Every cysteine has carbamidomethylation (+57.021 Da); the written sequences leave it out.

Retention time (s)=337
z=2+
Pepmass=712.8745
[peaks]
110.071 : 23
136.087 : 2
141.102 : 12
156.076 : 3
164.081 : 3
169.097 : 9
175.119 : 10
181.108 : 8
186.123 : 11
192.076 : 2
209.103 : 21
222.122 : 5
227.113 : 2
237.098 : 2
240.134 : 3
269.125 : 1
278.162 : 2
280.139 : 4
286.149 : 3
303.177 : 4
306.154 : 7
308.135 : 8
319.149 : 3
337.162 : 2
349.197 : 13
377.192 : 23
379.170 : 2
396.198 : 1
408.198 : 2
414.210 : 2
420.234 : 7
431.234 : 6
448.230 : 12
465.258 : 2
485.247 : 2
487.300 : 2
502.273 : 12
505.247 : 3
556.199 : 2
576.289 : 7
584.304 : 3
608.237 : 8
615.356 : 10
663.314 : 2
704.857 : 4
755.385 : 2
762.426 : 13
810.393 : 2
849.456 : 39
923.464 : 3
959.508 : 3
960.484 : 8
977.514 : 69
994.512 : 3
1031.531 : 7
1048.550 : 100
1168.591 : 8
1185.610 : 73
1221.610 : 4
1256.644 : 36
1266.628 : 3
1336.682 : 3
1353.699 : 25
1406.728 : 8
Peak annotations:
110.07 Imm-H
141.10 a2
169.10 b2
175.12 y1
181.11 AH-CO internal
209.10 AH internal
222.12 b3-H2O
240.13 b3
280.14 AHA internal
286.15 y2-NH3
303.18 y2
306.15 PAH internal
337.16 HAQ internal
349.20 a4
377.19 b4
408.20 AHAQ internal
414.21 y3-NH3
420.23 a5
431.23 y3
448.23 b5
485.25 y4-NH3
502.27 y4
505.25 PAHAQ internal
576.29 b6
584.30 y10-H2O++
615.36 y5
663.31 b7
762.43 y6
810.39 b8
849.46 y7
923.46 b9
959.51 y8-H2O
960.48 y8-NH3
977.51 y8
994.51 b10
1031.53 y9-NH3
1048.55 y9
1168.59 y10-NH3
1185.61 y10
1256.64 y11
1336.68 y12-NH3
1353.70 y12
Proposed sequence: APAHAQSFLAQQR
Confidence: near certain
Also possible: none
PTMs: none
Molecular formula: C62H97N21O18
Precursor mass error: +1.7 ppm
Bonds covered: 12 of 12
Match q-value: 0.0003
Observed mass: 1423.734 Da
Order not fixed by the main ion series: none

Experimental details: The protein sample was treated with trypsin for digestion. Acquired on Orbitrap Fusion Lumos.